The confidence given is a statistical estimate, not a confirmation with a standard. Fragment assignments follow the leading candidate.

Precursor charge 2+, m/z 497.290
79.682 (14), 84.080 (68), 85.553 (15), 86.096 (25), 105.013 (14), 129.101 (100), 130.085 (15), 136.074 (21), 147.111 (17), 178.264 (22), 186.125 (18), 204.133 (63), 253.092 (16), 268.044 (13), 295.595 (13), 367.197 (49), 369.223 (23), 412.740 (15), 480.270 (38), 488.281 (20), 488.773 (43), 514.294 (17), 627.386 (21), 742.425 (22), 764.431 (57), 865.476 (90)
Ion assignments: 147.11 -> y1 | 204.13 -> y2 | 367.20 -> y3 | 764.43 -> y7 | 865.48 -> y8 | 514.29 -> b5 | 627.39 -> b6 | 129.10 -> y1-H2O | 130.09 -> y1-NH3 | 186.13 -> y2-H2O | 488.28 -> precursor-H2O++ | 488.77 -> precursor-NH3++ | 84.08 -> imm(K-NH3) | 86.10 -> imm(L/I) | 136.07 -> imm(Y)
Rank 1: KTANVLYGK (prob. 99%)
Formula: C45H76N12O13; Share of listed intensity explained: 75%; Bonds covered: 6 of 8; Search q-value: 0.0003

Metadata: Recorded for this sample: organism: Saccharomyces cerevisiae. Proteins were subjected to digestion with trypsin. Fragmentation mode: HCD.